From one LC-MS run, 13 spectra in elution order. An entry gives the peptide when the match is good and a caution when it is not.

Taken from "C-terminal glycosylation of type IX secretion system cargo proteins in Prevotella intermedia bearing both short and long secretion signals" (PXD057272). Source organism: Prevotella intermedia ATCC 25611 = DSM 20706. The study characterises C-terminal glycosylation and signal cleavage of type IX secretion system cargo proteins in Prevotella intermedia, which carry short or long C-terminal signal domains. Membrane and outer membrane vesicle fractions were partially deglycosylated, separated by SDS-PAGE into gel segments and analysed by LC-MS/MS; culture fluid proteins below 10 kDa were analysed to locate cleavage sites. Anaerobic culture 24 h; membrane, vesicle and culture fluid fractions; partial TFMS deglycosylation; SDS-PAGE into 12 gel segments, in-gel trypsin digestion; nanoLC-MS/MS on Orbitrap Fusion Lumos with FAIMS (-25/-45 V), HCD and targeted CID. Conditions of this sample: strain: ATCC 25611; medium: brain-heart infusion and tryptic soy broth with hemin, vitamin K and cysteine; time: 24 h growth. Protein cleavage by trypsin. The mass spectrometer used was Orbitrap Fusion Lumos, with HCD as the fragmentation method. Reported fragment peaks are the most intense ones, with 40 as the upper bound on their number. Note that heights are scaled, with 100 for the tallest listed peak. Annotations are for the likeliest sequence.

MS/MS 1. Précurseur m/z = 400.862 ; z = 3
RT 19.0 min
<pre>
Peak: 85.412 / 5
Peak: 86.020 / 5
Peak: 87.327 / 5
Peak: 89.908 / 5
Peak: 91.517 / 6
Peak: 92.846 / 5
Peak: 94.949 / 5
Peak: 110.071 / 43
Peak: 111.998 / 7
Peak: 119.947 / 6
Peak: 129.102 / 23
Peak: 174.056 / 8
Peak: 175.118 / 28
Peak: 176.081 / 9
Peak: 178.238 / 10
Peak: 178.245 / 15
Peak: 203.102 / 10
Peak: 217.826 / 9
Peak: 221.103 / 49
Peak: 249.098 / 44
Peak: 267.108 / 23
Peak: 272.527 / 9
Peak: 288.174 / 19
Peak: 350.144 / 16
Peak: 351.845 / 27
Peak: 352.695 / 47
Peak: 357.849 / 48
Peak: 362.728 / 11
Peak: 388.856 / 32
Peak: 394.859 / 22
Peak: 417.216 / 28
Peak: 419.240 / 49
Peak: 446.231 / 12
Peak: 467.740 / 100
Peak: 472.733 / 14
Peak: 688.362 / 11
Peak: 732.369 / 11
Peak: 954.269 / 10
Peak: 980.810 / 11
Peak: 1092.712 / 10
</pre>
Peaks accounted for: none made
Rank 1: unassigned

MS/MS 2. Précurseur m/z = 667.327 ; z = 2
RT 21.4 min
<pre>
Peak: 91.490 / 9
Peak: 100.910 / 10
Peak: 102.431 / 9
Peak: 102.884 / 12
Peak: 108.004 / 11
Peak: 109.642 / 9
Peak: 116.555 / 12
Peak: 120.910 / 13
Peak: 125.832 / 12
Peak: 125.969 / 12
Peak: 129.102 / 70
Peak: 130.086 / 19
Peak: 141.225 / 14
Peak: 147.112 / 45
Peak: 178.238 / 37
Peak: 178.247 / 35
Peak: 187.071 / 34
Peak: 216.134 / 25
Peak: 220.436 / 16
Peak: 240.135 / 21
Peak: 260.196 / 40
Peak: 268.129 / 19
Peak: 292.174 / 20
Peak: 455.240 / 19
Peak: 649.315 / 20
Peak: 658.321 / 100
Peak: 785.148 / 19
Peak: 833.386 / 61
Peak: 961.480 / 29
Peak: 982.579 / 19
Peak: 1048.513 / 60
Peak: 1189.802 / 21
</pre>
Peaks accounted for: none made
Rank 1: no confident match

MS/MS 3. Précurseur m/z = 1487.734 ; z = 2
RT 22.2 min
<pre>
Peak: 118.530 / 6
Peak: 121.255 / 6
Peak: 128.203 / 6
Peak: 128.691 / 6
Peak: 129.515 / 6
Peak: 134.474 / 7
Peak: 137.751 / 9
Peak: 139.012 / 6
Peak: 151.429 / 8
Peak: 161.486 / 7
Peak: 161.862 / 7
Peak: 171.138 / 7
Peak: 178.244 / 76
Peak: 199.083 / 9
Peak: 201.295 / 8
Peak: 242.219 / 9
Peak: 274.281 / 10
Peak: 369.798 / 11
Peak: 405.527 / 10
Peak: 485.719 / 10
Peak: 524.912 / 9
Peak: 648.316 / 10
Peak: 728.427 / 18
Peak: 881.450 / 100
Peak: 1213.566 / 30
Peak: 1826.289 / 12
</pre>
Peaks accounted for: none made
Rank 1: no reliable match

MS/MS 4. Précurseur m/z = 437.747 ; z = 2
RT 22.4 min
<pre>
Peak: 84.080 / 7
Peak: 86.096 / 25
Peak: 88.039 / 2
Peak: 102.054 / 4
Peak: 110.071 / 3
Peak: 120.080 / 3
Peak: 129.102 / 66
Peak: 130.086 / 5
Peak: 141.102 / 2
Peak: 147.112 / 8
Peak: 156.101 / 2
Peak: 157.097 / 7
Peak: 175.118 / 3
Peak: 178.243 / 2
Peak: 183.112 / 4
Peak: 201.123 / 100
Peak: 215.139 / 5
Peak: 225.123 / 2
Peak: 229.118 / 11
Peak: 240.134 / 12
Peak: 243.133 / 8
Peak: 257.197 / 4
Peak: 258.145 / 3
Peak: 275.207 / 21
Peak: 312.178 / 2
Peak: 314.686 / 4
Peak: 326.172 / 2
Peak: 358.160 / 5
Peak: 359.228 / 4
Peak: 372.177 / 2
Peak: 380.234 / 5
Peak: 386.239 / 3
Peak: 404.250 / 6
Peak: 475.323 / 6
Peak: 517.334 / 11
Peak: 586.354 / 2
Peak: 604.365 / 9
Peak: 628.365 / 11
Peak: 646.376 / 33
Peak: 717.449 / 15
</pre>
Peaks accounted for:
mz,ion
84.080,imm K-NH3
86.096,imm L/I
88.039,a1
102.054,imm E
129.102,y1-H2O
130.086,y1-NH3
147.112,y1
201.123,a2
215.139,IE-CO internal
225.123,IE-H2O internal
229.118,b2
240.134,EK-H2O internal
243.133,IE internal
257.197,y2-H2O
258.145,EK internal
275.207,y2
314.686,y5-H2O^2
358.160,b3
372.177,ELE internal
380.234,y6^2
386.239,y3-H2O
404.250,y3
517.334,y4
628.365,y5-H2O
646.376,y5
Rank 1: DIELEKK 95%
Share of listed intensity explained: 84%

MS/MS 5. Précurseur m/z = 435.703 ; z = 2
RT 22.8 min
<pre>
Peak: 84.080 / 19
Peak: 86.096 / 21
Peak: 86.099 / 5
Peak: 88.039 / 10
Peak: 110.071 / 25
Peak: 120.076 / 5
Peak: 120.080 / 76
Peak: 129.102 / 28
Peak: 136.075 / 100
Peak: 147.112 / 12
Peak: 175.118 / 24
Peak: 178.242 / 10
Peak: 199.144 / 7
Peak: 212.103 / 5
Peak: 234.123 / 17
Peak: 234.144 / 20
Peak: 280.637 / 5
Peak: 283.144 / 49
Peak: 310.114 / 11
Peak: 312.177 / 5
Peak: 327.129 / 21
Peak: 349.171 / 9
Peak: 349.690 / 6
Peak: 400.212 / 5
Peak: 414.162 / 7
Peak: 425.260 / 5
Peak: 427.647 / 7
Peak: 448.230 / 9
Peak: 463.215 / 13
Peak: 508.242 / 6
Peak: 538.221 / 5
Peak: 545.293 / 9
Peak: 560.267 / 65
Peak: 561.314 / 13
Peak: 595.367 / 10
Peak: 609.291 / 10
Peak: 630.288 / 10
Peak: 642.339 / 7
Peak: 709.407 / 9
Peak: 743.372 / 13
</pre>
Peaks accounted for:
mz,ion
84.080,imm K-NH3
88.039,imm D
120.080,imm F
129.102,y1-H2O
136.075,imm Y
147.112,y1
212.103,PN internal
234.144,y2
280.637,y5^2
283.144,a2
327.129,PND internal
349.171,y3
414.162,PNDS internal
463.215,y4
560.267,y5
Rank 1: FYPNDSK 90%
Share of listed intensity explained: 63%

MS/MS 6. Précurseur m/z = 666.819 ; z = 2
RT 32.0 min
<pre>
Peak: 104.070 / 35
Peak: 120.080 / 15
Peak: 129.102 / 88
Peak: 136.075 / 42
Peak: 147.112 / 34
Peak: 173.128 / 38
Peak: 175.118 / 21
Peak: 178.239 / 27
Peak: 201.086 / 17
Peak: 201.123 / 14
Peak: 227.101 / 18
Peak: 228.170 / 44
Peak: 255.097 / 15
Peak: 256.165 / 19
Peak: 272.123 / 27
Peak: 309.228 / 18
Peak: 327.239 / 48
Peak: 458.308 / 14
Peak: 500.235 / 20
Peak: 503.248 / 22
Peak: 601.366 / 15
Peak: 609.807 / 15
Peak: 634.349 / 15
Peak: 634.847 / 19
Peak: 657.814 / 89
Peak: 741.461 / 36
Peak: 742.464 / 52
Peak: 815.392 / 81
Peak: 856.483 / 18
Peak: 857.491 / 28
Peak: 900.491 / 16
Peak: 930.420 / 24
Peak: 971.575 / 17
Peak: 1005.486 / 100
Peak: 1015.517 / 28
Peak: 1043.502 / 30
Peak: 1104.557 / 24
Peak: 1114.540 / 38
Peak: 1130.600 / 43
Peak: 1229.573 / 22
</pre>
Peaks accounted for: none made
Rank 1: unknown

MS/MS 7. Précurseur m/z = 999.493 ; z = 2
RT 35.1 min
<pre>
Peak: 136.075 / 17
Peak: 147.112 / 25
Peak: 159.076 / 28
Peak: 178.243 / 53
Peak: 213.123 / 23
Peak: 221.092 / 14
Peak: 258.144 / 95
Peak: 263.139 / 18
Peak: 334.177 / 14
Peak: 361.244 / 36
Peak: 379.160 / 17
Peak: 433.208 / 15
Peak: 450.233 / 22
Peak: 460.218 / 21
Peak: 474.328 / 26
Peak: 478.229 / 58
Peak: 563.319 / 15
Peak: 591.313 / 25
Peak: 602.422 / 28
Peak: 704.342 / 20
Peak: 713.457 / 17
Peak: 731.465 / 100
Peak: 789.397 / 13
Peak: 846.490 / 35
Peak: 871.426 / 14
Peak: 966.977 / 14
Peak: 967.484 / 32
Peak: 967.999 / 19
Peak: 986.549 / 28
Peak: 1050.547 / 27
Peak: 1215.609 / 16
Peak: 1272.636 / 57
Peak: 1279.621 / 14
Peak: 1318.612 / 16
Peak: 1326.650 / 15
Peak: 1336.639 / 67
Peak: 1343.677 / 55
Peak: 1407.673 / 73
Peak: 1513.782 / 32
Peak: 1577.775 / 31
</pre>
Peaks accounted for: none made
Rank 1: not identified

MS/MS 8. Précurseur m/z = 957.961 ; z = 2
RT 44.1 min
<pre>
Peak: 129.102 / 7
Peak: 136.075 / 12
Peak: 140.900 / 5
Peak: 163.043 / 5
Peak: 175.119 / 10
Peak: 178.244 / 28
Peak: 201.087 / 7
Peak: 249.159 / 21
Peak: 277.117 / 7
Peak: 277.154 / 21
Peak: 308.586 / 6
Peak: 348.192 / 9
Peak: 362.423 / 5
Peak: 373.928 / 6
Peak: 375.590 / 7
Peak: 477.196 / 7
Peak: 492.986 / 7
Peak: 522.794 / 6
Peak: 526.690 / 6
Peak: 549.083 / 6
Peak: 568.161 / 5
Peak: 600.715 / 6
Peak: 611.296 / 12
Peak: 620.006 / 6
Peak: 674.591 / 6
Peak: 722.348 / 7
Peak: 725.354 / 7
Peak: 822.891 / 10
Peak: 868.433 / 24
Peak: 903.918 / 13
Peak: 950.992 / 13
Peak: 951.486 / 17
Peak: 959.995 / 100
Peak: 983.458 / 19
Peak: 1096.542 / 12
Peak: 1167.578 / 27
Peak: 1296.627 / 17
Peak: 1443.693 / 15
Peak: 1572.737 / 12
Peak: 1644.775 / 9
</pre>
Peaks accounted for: none made
Rank 1: not identified

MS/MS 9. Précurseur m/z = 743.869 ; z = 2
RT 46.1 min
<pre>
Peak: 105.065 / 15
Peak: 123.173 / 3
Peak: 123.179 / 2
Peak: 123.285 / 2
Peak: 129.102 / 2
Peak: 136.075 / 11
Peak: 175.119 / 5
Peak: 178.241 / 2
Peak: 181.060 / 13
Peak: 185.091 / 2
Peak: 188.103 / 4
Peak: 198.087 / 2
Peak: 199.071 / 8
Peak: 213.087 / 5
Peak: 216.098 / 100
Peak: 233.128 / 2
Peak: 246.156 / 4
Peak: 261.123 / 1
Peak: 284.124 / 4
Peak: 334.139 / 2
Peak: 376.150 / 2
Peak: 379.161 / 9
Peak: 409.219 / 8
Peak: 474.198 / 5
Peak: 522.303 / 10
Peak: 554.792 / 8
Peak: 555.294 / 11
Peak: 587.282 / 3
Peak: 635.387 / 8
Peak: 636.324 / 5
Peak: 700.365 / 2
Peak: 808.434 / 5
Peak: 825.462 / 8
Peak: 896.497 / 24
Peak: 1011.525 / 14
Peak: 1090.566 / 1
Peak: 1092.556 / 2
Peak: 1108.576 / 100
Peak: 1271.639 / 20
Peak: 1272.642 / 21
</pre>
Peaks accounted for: none made
Rank 1: unknown

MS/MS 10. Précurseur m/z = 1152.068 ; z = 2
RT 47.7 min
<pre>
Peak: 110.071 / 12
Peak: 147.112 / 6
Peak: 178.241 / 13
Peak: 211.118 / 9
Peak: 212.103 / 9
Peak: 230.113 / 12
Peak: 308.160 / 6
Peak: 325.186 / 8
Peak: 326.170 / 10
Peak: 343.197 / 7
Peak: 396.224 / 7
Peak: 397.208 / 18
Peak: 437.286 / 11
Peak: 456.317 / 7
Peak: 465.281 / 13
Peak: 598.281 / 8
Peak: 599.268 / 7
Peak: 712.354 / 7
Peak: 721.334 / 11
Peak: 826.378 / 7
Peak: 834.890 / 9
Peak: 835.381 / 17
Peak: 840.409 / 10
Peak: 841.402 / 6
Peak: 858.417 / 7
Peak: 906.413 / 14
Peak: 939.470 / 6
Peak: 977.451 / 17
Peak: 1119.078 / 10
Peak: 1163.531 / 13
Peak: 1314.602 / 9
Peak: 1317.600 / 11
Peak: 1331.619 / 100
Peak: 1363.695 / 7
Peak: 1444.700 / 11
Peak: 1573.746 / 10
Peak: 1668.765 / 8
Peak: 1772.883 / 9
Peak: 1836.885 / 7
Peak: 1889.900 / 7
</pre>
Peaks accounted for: none made
Rank 1: unknown

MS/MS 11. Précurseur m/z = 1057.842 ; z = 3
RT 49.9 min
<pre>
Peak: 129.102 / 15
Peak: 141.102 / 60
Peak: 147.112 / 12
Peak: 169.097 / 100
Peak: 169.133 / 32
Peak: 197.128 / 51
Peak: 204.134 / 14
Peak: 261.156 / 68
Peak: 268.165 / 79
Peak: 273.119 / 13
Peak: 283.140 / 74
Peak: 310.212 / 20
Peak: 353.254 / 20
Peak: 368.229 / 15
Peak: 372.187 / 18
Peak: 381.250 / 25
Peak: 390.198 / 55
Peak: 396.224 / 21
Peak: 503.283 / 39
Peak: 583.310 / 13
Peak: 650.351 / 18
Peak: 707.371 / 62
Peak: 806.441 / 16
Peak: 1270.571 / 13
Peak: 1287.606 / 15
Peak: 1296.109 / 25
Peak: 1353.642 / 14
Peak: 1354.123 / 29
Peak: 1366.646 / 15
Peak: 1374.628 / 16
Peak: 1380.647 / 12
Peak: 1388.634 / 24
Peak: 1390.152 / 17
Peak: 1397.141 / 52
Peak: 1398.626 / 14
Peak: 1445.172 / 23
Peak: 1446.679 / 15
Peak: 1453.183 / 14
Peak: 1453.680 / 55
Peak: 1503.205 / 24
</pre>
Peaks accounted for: none made
Rank 1: no reliable match

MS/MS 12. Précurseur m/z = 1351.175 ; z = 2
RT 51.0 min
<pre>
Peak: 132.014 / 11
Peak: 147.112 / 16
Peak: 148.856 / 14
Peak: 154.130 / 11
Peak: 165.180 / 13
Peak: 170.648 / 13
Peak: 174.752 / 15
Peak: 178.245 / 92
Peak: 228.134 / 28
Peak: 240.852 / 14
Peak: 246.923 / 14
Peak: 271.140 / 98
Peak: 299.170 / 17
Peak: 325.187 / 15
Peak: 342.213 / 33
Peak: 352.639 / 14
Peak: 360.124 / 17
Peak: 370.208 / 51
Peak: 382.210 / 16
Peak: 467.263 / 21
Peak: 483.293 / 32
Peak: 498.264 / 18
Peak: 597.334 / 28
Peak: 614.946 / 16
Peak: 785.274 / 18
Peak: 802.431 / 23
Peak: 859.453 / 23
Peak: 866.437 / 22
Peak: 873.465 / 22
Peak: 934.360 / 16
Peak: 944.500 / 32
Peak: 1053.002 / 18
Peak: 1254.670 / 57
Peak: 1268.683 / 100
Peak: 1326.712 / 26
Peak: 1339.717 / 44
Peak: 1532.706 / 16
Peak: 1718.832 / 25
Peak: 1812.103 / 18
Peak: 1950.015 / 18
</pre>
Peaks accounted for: none made
Rank 1: no confident match

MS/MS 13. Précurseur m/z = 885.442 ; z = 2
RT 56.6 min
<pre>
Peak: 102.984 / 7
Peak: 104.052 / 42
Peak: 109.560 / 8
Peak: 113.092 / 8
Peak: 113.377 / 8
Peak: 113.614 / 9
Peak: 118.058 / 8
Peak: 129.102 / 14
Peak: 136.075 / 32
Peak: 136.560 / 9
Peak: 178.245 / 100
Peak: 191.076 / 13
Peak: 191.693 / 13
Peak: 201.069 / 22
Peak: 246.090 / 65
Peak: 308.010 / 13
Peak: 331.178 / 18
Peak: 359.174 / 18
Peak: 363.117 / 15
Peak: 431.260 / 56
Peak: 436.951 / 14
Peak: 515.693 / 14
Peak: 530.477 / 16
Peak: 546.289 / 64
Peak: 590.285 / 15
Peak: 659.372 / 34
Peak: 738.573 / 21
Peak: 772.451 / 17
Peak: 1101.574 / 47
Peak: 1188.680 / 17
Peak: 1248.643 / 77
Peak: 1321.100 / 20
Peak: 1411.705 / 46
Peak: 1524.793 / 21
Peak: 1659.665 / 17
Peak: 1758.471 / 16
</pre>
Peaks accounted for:
mz,ion
104.052,imm M
136.075,imm Y
246.090,b2
331.178,a3
359.174,b3
1248.643,y11
1411.705,y12
1524.793,y13
Rank 1: MNLYLNGVEDFSIVR 30%